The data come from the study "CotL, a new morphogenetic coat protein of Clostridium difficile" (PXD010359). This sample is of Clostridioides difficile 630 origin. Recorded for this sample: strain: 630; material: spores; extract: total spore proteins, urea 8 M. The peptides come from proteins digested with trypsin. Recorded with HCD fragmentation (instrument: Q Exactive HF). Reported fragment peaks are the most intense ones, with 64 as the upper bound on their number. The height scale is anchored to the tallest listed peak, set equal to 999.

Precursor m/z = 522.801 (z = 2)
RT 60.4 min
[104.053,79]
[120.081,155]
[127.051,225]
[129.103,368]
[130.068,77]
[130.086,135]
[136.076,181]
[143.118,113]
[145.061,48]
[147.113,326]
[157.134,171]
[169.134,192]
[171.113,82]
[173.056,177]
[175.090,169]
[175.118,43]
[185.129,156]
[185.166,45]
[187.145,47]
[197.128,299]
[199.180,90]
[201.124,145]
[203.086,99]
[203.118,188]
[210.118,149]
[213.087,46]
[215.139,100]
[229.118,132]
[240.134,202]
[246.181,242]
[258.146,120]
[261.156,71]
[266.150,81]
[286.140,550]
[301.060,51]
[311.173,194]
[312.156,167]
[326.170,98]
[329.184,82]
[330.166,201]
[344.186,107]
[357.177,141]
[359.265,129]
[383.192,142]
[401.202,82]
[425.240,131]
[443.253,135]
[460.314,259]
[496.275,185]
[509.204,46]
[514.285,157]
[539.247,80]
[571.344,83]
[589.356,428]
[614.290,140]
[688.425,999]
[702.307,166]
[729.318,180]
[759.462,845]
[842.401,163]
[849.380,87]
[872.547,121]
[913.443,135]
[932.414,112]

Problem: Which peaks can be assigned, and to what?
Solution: 129.103 y1-H2O; 130.086 y1-NH3; 143.118 AV-CO internal; 145.061 a2; 147.113 y1; 157.134 LA-CO internal; 171.113 AV internal; 173.056 b2; 185.129 LA internal; 187.145 TL-CO internal; 197.128 TL-H2O internal; 201.124 DL-CO internal; 215.139 TL internal; 229.118 DL internal; 246.181 y2; 258.146 a3; 286.140 b3; 312.156 VET-H2O internal; 329.184 a4; 330.166 VET internal; 357.177 b4; 359.265 y3; 401.202 AVET internal; 443.253 VETL internal; 460.314 y4; 514.285 p-NH3++; 571.344 y5-H2O; 589.356 y5; 688.425 y6; 759.462 y7; 872.547 y8

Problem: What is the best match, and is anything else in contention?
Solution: {"GDLAVETLVK": 0.99}